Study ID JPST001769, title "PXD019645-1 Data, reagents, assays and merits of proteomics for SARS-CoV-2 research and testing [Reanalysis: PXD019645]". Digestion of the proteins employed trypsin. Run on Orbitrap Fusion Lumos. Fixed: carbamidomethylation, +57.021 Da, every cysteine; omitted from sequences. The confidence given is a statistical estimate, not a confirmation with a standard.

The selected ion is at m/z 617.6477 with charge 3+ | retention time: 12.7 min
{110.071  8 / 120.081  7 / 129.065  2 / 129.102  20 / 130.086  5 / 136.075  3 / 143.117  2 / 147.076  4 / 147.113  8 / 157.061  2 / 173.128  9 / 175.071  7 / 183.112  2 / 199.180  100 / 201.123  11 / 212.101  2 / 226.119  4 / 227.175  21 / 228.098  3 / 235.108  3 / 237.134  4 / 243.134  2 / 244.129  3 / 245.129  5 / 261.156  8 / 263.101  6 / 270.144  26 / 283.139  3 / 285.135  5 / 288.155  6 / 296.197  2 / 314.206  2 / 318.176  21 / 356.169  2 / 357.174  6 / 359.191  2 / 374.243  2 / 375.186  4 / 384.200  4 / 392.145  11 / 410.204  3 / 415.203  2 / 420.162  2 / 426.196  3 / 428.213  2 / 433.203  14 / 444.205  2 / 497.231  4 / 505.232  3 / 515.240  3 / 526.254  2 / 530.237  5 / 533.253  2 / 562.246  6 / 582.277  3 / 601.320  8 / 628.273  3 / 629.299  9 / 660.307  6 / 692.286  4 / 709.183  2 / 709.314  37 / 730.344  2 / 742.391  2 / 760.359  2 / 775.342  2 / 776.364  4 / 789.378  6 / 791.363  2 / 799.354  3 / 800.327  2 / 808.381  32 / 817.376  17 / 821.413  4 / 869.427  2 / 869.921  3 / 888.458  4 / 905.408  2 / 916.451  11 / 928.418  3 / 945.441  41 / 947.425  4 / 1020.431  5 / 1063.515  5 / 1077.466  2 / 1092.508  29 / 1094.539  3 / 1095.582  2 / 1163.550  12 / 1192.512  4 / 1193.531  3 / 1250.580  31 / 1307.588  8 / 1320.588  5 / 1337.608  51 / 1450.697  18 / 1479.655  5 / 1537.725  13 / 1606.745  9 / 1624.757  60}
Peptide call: IISSLSSAFHVFEDGNK, near certain
PTMs: none; Calculated mass: 1849.9210 Da; Mass error: +0.1 ppm; Cleavages seen: 16 of 16; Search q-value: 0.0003; Measured neutral mass: 1849.921 Da; Residues whose order the peaks leave open: none
Peak assignments: 110.071 Imm-H; 120.081 Imm-F; 129.102 y1-18; 130.086 y1-17; 147.076 int(SS-28); 147.113 y1; 157.061 int(SS-18); 173.128 int(IS-28); 175.071 int(SS); 183.112 int(IS-18); 199.180 a2; 201.123 int(IS); 227.175 b2; 237.134 int(HV); 244.129 y2-17; 261.156 y2; 270.144 int(ISS-18); 285.135 int(FH); 288.155 int(ISS); 296.197 b3-18; 314.206 b3; 318.176 y3; 356.169 int(AFH); 359.191 int(LSSA); 375.186 int(SSLS); 384.200 int(FHV); 392.145 int(FED); 433.203 y4; 562.246 y5; 582.277 y10^2; 660.307 y12-18^2; 692.286 y6-17; 709.314 y6; 760.359 y14-18^2; 791.363 y7-17; 808.381 y7; 869.427 y16^2; 869.921 y16^2 iso1; 928.418 y8-17; 945.441 y8; 1092.508 y9; 1163.550 y10; 1250.580 y11; 1320.588 y12-17; 1337.608 y12; 1450.697 y13; 1537.725 y14; 1606.745 y15-18; 1624.757 y15